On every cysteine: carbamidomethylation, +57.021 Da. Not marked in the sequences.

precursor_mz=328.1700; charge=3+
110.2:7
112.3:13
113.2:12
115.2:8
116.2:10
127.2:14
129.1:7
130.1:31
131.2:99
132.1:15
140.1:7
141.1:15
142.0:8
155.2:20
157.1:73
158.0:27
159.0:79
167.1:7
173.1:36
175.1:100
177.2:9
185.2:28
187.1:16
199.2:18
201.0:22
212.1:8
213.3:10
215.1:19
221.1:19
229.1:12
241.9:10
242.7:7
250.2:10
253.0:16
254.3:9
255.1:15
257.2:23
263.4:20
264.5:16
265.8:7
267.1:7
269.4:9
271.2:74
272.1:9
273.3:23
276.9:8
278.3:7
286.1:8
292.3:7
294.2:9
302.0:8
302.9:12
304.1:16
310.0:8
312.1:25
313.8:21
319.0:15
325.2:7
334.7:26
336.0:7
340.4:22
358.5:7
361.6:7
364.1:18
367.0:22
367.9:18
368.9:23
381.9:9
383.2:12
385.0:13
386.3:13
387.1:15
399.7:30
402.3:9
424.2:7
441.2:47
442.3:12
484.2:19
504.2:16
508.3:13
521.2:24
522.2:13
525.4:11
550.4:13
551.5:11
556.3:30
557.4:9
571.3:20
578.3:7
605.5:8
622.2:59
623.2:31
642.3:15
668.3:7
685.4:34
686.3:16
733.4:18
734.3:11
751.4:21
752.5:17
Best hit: IALEDHER (prob. 0.99)
Formula: C41H67N13O15; Calculated mass: 981.4880 Da; Explained intensity: 24%; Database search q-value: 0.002; Stretches of unproven order: I1-A2
Assignments: 175.1 [y1], 304.1 [y2], 441.2 [y3], 556.3 [y4], 685.4 [y5], 399.7 [y6²⁺], 185.2 [b2], 340.4 [b6²⁺], 286.1 [y2-H2O], 424.2 [y3-NH3], 668.3 [y5-NH3], 167.1 [b2-H2O], 157.1 [a2 or y1-H2O], 110.2 [imm H], 442.3 [y3 M+1], 557.4 [y4 M+1], 686.3 [y5 M+1]

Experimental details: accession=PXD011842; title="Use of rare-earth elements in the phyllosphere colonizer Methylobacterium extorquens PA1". Sample: Methylorubrum extorquens PA1. Conditions of this sample: strain: PA1; material: bacterial cells. Digestion was done with trypsin. Fragment spectra were generated by HCD and measured on Orbitrap Fusion. The fragment scans are low resolution (about ±0.5 m/z).